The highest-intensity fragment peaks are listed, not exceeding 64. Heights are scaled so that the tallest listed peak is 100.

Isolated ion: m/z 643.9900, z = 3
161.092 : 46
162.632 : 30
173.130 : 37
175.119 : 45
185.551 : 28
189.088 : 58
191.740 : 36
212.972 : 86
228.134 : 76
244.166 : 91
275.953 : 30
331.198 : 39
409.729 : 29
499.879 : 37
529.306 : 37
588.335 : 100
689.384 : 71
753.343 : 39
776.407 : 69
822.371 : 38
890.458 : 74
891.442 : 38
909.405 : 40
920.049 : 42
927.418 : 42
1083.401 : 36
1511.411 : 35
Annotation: 244.166: y2 | 331.198: y3 | 588.335: y6 | 689.384: y7 | 890.458: y9 | 189.088: b2 | 927.418: b10 | 822.371: b9-H2O | 909.405: b10-H2O | 161.092: a2 | 228.134: internal LN
Assignment: STPSHGSVSSLNSTGSLSPK
Conf.: probable
Modifications: none
Theoretical neutral mass: 1928.9439 Da
Share of listed intensity explained: 51%
Bonds covered: 7 of 19
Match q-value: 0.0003
Protein: Epidermal growth factor receptor substrate 15-like 1 (EPS15L1, A0A3Q1MMI6)
Location: 320-339
Taxon: Bos taurus
Precursor neutral mass: 1928.948 Da
Residues the ladder does not order: S1-T2, P3-S10, N12-S13, G15-L17, P19-K20

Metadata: The sample originates from Bos taurus. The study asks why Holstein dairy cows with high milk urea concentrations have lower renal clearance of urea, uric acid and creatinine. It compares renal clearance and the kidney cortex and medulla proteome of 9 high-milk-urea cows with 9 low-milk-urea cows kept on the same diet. Sample details: strain: German Holstein; material: kidney cortex and medulla; medium: total mixed ration, 15% crude protein. enzyme=trypsin. Instrument for these spectra: Q Exactive HF.